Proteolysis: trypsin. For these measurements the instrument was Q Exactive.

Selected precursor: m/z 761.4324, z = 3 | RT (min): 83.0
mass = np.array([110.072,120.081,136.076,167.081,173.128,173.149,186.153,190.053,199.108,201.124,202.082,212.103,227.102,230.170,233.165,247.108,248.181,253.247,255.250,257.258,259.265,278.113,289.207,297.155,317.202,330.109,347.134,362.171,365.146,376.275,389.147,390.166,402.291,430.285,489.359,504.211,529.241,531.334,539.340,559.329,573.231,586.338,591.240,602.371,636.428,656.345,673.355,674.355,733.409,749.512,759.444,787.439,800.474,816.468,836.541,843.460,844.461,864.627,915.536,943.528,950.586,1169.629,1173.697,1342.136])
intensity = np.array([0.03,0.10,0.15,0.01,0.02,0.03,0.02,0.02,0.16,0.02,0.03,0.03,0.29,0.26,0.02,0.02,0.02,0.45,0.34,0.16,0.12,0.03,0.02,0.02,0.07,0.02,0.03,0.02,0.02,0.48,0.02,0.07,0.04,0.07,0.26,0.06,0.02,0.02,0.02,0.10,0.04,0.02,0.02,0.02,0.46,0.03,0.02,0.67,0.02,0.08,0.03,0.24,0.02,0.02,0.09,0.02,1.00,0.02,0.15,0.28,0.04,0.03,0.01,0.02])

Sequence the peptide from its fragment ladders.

At charge 3+, a precursor m/z of 761.4324 gives a neutral mass of 2281.275 Da.

y-ion series, C-terminus onward, starting at 19.018 (water plus a proton):
y1 376.275: +357.257 = K(+229.16)
y2 489.359: +113.084 = L/I
y3 636.428: +147.069 = F
y4 749.512: +113.084 = L/I
y5 836.541: +87.029 = S
y6 950.586: +114.045 = N
Step from the last y ion to MH+: 1331.70 = a stretch that the mass alone does not identify

b ions: N-terminus first, starting mass one proton (1.007):
b1 317.202: +316.195 = S with the terminal +229.16
b2 430.285: +113.083 = L/I
b3 559.329: +129.044 = E
b4 674.355: +115.026 = D
b5 787.439: +113.084 = L/I
b6 844.461: +57.022 = G
b7 943.528: +99.067 = V
b9 1169.629: +226.101 = a gap consistent with E + P

Between the cleavages of b 1169.629 and y 950.586, by the precursor mass: 163.07 = Y

Putting the steps together: (tmt)-SLEDLGV[226.101 Da]YNSLFLK(tmt). This is not a full sequence. L stands for leucine or isoleucine, which have the same mass.

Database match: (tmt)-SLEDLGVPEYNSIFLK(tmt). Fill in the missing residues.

PE accounts for the 226.101 gap (calc. 226.095).
The peptide's calculated mass is 2281.261 Da.

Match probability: 0.99
Fragment ions:
376.275,y1+
489.359,y2+
636.428,y3+
749.512,y4+
836.541,y5+
950.586,y6+
317.202,b1+
430.285,b2+
559.329,b3+
674.355,b4+
787.439,b5+
844.461,b6+
943.528,b7+
1169.629,b9+
656.345,b4-H2O+
289.207,a1+
402.291,a2+
531.334,a3+
759.444,a5+
816.468,a6+
915.536,a7+
173.128,internal SI-CO
199.108,internal PE-CO
201.124,internal SI
202.082,internal NS
227.102,internal PE
278.113,internal YN
347.134,internal YNS-H2O
365.146,internal YNS
390.166,internal PEY
504.211,internal PEYN
591.240,internal PEYNS
120.081,F immonium
136.076,Y immonium
230.170,tag ion